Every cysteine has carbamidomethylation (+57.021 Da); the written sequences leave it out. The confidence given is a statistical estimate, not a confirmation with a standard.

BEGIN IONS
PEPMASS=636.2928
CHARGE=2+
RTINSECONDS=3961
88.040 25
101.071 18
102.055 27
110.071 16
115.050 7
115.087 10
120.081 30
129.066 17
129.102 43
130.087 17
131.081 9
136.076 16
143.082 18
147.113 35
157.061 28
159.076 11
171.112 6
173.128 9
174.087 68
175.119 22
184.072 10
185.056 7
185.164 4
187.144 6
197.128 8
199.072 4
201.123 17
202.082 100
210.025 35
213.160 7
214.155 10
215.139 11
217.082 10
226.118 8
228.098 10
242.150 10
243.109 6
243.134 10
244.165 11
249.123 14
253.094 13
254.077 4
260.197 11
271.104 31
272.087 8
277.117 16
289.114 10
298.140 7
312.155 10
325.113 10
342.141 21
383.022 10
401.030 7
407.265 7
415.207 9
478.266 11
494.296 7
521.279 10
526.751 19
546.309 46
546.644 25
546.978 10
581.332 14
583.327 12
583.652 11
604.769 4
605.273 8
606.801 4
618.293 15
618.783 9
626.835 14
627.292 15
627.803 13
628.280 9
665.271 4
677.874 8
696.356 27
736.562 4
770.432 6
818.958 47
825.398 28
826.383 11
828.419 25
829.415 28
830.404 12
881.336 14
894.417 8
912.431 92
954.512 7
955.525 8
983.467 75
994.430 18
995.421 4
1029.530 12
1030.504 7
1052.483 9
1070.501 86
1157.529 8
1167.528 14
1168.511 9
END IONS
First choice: NSSASEDSSFLK (near certain)
Calculated monoisotopic mass: 1270.5677 Da; Precursor error: +2.6 ppm; Intensity explained: 49%; Bond coverage: 11 of 11; From protein: Very large A-kinase anchor protein (CRYBG3, Q68DQ2); Residues: 1019-1030; Neutral mass: 1270.571 Da
Annotated peaks:
| m/z | ion |
|---|---|
| 147.11 | y(1) |
| 260.20 | y(2) |
| 407.27 | y(3) |
| 494.30 | y(4) |
| 581.33 | y(5) |
| 696.36 | y(6) |
| 825.40 | y(7) |
| 912.43 | y(8) |
| 983.47 | y(9) |
| 1070.50 | y(10) |
| 1157.53 | y(11) |
| 202.08 | b(2) |
| 289.11 | b(3) |
| 129.10 | y(1)-H2O |
| 130.09 | y(1)-NH3 |
| 894.42 | y(8)-H2O |
| 1052.48 | y(10)-H2O |
| 526.75 | y(10)-H2O++ |
| 184.07 | b(2)-H2O |
| 185.06 | b(2)-NH3 |
| 271.10 | b(3)-H2O |
| 272.09 | b(3)-NH3 |
| 342.14 | b(4)-H2O |
| 174.09 | a(2) |
| 131.08 | internal-SA-CO |
| 159.08 | internal-SA |
| 199.07 | internal-SE-H2O |
| 217.08 | internal-SE |
| 88.04 | imm. D |
| 102.06 | imm. E |
| 120.08 | imm. F |

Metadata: Sample species: Homo sapiens. The sample: material: glioblastoma cell line cells. These are HCD spectra.